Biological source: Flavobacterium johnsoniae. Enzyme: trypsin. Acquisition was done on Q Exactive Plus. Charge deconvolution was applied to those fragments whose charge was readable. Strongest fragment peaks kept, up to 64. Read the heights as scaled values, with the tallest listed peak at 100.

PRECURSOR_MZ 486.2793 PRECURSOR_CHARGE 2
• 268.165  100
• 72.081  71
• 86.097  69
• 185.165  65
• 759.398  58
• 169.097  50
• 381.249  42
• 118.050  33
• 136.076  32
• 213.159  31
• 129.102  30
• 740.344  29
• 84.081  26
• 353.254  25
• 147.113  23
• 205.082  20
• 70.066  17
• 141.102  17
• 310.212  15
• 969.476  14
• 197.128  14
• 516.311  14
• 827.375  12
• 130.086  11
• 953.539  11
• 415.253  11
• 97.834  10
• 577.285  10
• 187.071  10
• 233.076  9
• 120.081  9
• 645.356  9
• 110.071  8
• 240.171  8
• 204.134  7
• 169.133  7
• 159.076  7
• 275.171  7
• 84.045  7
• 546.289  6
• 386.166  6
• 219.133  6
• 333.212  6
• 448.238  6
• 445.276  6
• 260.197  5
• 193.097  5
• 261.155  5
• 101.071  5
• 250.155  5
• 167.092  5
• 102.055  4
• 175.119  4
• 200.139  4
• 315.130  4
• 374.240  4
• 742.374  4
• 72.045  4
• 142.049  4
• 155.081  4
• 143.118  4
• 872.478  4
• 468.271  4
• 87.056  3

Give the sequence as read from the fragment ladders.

The precursor, m/z 486.2793 with charge state 2+, has neutral mass 970.544 Da.

The y series is read from the C-terminus and starts from water plus a proton (19.018):
y1 147.113: +128.095 = K
y2 204.134: +57.021 = G
y3 275.171: +71.037 = A
y4 374.240: +99.069 = V
y5 445.276: +71.036 = A
y6 516.311: +71.035 = A
y7 645.356: +129.045 = E
y8 759.398: +114.042 = N
y9 872.478: +113.080 = L/I
Remainder from the last y ion to MH+: 99.07 = V

The match is VLNEAAVAGK (calculated mass 970.545 Da). The ladders do not distinguish L from I.

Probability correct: 99%
Peak labels: 72.081 immonium V, 84.045 immonium E-H2O, 84.081 immonium K-NH3, 86.097 immonium L/I, 87.056 immonium N, 102.055 immonium E, 129.102 y1-H2O+, 130.086 y1-NH3+, 147.113 y1+, 185.165 a2+, 204.134 y2+, 213.159 b2+, 275.171 y3+, 315.130 NEA internal, 374.240 y4+, 386.166 NEAA internal, 445.276 y5+, 516.311 y6+, 645.356 y7+, 742.374 y8-NH3+, 759.398 y8+, 872.478 y9+